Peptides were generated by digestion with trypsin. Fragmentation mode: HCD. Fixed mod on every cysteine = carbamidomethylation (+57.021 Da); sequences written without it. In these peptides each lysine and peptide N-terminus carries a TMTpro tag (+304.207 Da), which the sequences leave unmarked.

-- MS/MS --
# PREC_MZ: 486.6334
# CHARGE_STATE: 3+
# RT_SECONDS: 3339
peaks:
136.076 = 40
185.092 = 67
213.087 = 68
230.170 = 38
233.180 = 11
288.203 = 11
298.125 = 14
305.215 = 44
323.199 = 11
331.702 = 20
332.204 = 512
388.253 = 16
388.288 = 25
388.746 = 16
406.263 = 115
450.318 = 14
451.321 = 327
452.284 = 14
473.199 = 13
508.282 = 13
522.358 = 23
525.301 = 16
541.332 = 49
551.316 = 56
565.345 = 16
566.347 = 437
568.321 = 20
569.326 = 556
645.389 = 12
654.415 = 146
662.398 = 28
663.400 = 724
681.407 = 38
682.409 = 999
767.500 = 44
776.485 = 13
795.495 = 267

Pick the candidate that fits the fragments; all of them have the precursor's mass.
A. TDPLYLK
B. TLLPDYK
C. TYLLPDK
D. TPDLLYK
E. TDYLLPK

C, namely TYLLPDK. Compare the matched b and y ions: 2 for A, 2 for B, 10 for C, 2 for D and 2 for E.

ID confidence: near certain, 99%
Annotation: immonium Y at 136.076; internal PD-CO at 185.092; internal PD at 213.087; intact tag at 305.215; y3-H2O++ at 323.199; y3++ at 332.204; y4++ at 388.746; b1 at 406.263; y1 at 451.321; a2 at 541.332; b2-H2O at 551.316; y2 at 566.347; b2 at 569.326; y3-H2O at 645.389; a3 at 654.415; y3 at 663.400; b3 at 682.409; a4 at 767.500; y4 at 776.485; b4 at 795.495